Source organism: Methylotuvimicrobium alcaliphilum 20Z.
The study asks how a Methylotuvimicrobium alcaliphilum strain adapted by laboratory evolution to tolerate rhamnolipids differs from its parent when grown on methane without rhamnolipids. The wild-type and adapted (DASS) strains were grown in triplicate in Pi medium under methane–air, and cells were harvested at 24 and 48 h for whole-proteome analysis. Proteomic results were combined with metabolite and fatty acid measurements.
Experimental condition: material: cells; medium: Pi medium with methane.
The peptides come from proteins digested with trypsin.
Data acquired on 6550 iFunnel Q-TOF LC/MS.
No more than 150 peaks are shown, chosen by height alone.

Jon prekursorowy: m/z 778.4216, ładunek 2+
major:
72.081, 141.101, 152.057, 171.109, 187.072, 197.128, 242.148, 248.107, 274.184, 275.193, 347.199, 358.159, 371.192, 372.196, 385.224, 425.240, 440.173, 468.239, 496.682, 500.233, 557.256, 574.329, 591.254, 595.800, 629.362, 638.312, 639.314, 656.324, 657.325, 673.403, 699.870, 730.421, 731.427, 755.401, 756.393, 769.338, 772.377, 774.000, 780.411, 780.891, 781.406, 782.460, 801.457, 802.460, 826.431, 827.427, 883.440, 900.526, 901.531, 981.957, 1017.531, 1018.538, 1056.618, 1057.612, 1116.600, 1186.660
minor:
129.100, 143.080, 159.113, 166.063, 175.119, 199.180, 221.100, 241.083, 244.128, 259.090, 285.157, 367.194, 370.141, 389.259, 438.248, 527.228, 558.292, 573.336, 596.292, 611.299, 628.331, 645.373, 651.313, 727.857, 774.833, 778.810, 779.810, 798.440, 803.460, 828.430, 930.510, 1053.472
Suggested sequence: AAVEEGVVAGGGTALVR
Reliability: 99%
Modified residues: none
Elemental formula: C66H114N20O23
Precursor error: -5.1 ppm
Bond coverage: 11 of 16
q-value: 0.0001
Protein's organism: Methylotuvimicrobium alcaliphilum
Observed mass: 1554.829 Da
Order not fixed by the main ion series: G11-L15
Fragment assignments: 72.081 imm V | 143.080 b2 | 175.119 y1 | 242.148 b3 | 274.184 y2 | 285.157 internal VAGG | 358.159 internal VEE | 371.192 b4 | 500.233 b5 | 557.256 b6 | 628.331 a7 | 638.312 b7-18 | 639.314 b7-18 M+1 | 656.324 b7 | 673.403 y7 | 730.421 y8 | 731.427 y8 M+1 | 755.401 b8 | 798.440 a9 | 801.457 y9 | 802.460 y9 M+1 | 803.460 y9 M+2 | 826.431 b9 | 827.427 b9 M+1 | 828.430 b9 M+2 | 883.440 b10 | 900.526 y10 | 901.531 y10 M+1 | 1056.618 y12